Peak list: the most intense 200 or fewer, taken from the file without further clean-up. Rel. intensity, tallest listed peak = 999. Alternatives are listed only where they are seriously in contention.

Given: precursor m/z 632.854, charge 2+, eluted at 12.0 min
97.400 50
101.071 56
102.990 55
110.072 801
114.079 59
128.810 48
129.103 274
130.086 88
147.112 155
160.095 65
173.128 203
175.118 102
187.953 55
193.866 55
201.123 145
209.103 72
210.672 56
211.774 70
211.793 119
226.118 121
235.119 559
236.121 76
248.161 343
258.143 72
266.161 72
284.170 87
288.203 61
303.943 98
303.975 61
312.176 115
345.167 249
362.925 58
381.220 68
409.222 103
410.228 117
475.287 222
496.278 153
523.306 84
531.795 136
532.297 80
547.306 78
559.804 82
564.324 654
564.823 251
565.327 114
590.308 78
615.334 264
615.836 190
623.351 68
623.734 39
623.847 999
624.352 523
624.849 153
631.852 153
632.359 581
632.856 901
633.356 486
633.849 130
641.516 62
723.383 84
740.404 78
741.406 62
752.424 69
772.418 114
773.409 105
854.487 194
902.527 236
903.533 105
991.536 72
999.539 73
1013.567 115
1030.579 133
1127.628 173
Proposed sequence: HPQALKDVQTK
P(correct): 99%
Other possibilities: none
Chemical formula: C55H93N17O17; Theoretical neutral mass: 1263.6935 Da; Explained intensity: 64%; Backbone bonds with an ion: 8 of 10; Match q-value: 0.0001; From protein: Fatty acid synthase (Fasn, P19096); Species: Mus musculus; Precursor neutral mass: 1263.693 Da
Fragment assignments: 101.07 -> Q immonium | 110.07 -> H immonium | 129.10 -> y1-H2O | 130.09 -> y1-NH3 | 147.11 -> y1 | 226.12 -> internal PQ | 235.12 -> b2 | 236.12 -> b2 M+1 | 248.16 -> y2 | 345.17 -> b3-H2O | 475.29 -> y4 | 547.31 -> b5 | 559.80 -> b10²⁺ | 564.32 -> y10²⁺ | 564.82 -> y10²⁺ M+1 | 565.33 -> y10²⁺ M+2 | 590.31 -> y5 | 623.85 -> prec-H2O²⁺ | 624.35 -> prec-H2O²⁺ M+1 | 624.85 -> prec-H2O²⁺ M+2 | 632.86 -> prec²⁺ | 633.36 -> prec²⁺ M+1 | 772.42 -> b7-H2O | 902.53 -> y8 | 903.53 -> y8 M+1 | 999.54 -> b9-H2O | 1013.57 -> y9-NH3 | 1030.58 -> y9 | 1127.63 -> y10

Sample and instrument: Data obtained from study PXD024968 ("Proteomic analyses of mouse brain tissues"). The specimen is from Mus musculus. The study examines brain proteome changes in a creatine transporter (Slc6a8) knockout mouse model of creatine transporter deficiency and the effect of intranasal dodecyl creatine ester treatment. Label-free proteomics was done on cortex, hippocampus, cerebellum, brain stem and muscle from wild-type, vehicle-treated knockout and treated knockout mice (8 per group). This run set holds vehicle-treated knockout and wild-type mice. The protein sample was treated with trypsin for digestion. Tandem mass spectra were obtained on Q Exactive HF by means of HCD fragmentation.